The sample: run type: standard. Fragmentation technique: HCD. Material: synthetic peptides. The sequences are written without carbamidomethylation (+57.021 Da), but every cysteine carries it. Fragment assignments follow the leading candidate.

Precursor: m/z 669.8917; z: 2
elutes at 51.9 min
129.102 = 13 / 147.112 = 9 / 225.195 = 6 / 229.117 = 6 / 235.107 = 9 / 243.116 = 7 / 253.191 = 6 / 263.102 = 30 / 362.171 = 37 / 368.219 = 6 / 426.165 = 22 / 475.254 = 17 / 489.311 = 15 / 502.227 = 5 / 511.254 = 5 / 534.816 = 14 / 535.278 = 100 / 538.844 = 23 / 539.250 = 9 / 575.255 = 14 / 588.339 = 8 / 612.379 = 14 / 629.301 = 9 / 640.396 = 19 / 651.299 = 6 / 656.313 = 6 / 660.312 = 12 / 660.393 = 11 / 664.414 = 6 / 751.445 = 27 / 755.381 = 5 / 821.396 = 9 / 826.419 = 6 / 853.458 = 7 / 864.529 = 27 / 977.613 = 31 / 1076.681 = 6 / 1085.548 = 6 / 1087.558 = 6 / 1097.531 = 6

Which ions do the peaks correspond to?
y1 147.11
y5 664.41
y6 751.45
y7 864.53
y8 977.61
y8^2 489.31
y9 1076.68
y9^2 538.84
y10^2 612.38
b2 263.10
b3 362.17
b4 475.25
b5 588.34
y1-H2O 129.10
a2 235.11

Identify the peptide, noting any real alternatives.
DFVLLSIRFTK
Confidence: firm

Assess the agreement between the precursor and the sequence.
The error is -1.4 ppm, given a calculated m/z of 669.8926.

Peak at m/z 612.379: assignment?
m/z 612.379 is labelled y10^2, which refers to the last 10 residues (FVLLSIRFTK), charge 2+.